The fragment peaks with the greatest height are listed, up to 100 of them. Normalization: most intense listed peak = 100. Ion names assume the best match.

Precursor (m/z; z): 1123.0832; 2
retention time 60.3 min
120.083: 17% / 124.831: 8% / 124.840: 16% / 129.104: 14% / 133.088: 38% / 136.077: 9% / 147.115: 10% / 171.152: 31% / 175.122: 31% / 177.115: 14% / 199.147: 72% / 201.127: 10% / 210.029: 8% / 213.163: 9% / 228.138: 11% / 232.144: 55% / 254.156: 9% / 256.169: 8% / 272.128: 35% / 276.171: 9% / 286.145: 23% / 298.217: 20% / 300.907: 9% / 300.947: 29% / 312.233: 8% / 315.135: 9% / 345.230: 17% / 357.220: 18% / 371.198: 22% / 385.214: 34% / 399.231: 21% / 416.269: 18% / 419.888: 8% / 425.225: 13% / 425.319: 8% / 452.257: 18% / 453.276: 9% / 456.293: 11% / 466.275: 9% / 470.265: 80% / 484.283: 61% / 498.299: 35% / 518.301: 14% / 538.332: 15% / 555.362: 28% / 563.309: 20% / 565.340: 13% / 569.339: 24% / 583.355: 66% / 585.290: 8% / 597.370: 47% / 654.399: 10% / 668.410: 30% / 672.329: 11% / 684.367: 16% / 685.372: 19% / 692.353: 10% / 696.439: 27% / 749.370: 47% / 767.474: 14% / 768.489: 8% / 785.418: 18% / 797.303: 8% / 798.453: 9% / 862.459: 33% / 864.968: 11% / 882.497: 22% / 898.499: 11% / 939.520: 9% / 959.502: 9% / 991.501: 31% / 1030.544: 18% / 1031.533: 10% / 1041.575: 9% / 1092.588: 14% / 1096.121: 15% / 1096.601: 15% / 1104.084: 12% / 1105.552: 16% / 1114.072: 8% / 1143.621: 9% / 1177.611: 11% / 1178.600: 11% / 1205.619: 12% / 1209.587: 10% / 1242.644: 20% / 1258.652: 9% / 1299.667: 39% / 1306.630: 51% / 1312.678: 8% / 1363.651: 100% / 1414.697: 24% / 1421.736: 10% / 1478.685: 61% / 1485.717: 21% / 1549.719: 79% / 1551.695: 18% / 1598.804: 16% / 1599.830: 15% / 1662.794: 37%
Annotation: 175.122 (y1 +R), 232.144 (y2 +G), 345.230 (y3 +L), 416.269 (y4 +A), 563.309 (y5 +M(+15.99)), 692.353 (y6 +E), 749.370 (y7 +G), 862.459 (y8 +L), 991.501 (y9 +E), 1209.587 (y11 +SM), 1306.630 (y12 +P), 1363.651 (y13 +G), 1478.685 (y14 +D), 1549.719 (y15 +A), 1662.794 (y16 +L), 199.147 (b2 +VV), 298.217 (b3 +V), 470.265 (b5 +GD), 583.355 (b6 +I), 696.439 (b7 +L), 767.474 (b8 +A), 882.497 (b9 +D), 939.520 (b10 +G), 685.372 (y7-CH4SO), 798.453 (y8-CH4SO), 1485.717 (y15-CH4SO), 1598.804 (y16-CH4SO), 452.257 (b5-H2O), 565.340 (b6-H2O), 171.152 (a2), 1114.072 (precursor-H2O^2), 256.169 (VVG internal), 272.128 (VGD internal), 286.145 (GDI internal), 371.198 (VVGD internal), 385.214 (VGDI internal), 399.231 (GDIL internal)
Candidate sequences:
* VVVGDILADGPSMELGEM(+15.99)ALGR: confident
Mods: oxidation on M18
Chemical formula: C95H161N25O33S2
Matched intensity: 55%
Cleavages seen: 18 of 21
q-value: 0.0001
Protein: DNA-directed RNA polymerase subunit beta (rpoB, A0A1D2JV75)
Protein positions: 734-755
Taxon: Brochothrix thermosphacta
Precursor neutral mass: 2244.152 Da

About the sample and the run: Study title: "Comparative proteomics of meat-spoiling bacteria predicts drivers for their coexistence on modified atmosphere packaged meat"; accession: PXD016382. The sample: material: bacterial cells; medium: meat simulation medium; time: exponential growth phase. Digestion enzyme: trypsin. Instrument used: Q Exactive HF-X. Fragmentation used: HCD.